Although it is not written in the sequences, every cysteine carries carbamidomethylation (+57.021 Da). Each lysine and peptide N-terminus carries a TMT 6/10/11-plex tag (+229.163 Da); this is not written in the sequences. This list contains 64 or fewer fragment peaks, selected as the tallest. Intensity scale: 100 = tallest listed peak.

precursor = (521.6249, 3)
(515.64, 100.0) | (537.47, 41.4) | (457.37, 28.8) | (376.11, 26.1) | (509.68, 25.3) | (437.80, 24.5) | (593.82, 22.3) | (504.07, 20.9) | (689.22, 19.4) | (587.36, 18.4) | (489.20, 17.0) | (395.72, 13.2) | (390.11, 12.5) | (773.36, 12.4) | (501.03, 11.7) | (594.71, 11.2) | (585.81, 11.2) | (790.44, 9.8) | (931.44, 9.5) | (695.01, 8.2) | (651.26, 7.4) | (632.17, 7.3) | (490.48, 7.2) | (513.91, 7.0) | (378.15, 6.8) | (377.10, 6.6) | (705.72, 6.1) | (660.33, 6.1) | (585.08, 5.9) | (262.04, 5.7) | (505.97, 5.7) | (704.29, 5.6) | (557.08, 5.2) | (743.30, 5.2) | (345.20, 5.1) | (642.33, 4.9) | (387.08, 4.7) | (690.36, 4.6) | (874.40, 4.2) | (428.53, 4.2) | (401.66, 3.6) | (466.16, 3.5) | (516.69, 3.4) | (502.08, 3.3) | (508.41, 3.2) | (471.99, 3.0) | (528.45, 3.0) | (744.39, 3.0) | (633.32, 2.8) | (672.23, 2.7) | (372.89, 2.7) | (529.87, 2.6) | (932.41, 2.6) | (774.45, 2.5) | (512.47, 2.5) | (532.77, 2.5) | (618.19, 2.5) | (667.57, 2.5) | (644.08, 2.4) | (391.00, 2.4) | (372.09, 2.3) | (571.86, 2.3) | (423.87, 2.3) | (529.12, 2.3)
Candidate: LESTLTGLEQSR (99%)
Chemical formula: C63[13C]4H116N17[15N]O24; Calculated mass: 1561.8514 Da; Mass error: +0.9 ppm; Share of listed intensity explained: 57%; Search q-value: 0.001; Protein match: Nesprin-1 (Syne1, Q6ZWR6); Location: 1315-1326; Observed mass: 1561.853 Da; Order not fixed by the main ion series: L1-T4, L8-E9
Explained peaks: 262.04 [y2]; 345.20 [y6(2+)]; 372.09 [y3-H2O]; 390.11 [y3]; 391.00 [y3 13C]; 395.72 [y7(2+)]; 437.80 [b6(2+)]; 457.37 [b7-H2O(2+)]; 466.16 [b7(2+)]; 515.64 [p-H2O(3+)]; 537.47 [y10-H2O(2+)]; 587.36 [b9(2+)]; 632.17 [y5]; 633.32 [y5 13C]; 651.26 [b10(2+)]; 660.33 [b4]; 689.22 [y6]; 690.36 [y6 13C]; 695.01 [b11(2+)]; 773.36 [b5]; 774.45 [b5 13C]; 790.44 [y7]; 874.40 [b6]; 931.44 [b7]; 932.41 [b7 13C]

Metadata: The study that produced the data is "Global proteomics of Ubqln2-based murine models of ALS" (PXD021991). Species listed for the study: Homo sapiens and Mus musculus. Experimental condition: material: hippocampus; tmt channels: Ubqln2 knockout and wild type littermates mixed; method: TMT10-plex SPS-MS3, Orbitrap Fusion; fraction: 5. The protein sample was treated with trypsin for digestion. The peptide ions were fragmented by CID. Fragments were measured at unit resolution, so match them within 0.5 m/z.